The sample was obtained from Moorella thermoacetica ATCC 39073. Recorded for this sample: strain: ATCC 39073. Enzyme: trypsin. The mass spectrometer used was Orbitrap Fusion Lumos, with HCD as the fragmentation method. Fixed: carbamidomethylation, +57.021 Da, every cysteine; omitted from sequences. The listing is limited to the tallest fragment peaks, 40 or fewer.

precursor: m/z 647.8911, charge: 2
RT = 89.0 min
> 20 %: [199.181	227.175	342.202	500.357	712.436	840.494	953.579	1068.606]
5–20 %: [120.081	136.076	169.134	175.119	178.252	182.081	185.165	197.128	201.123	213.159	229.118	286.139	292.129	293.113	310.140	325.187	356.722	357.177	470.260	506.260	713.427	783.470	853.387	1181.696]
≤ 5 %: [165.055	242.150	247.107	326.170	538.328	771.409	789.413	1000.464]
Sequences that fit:
1) LLDLGAPDIIVR: 0.99
Modified residues: none; Elemental formula: C59H103N15O17; Calculated monoisotopic mass: 1293.7656 Da; Mass error: +1.6 ppm; Explained intensity: 78%; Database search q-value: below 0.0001; Observed mass: 1293.768 Da; Order taken from the database: P7-D8, I9-V11
Peak assignments:
m/z 175.119: y(1)
m/z 185.165: int IV-28
m/z 199.181: a(2)
m/z 201.123: int LD-28
m/z 213.159: int IV
m/z 227.175: b(2)
m/z 229.118: int LD
m/z 242.150: int LGA
m/z 286.139: int DLG
m/z 326.170: int PDI
m/z 342.202: b(3)
m/z 356.722: y(6)(2+)
m/z 357.177: int DLGA
m/z 500.357: y(4)
m/z 712.436: y(6)
m/z 783.470: y(7)
m/z 840.494: y(8)
m/z 953.579: y(9)
m/z 1068.606: y(10)
m/z 1181.696: y(11)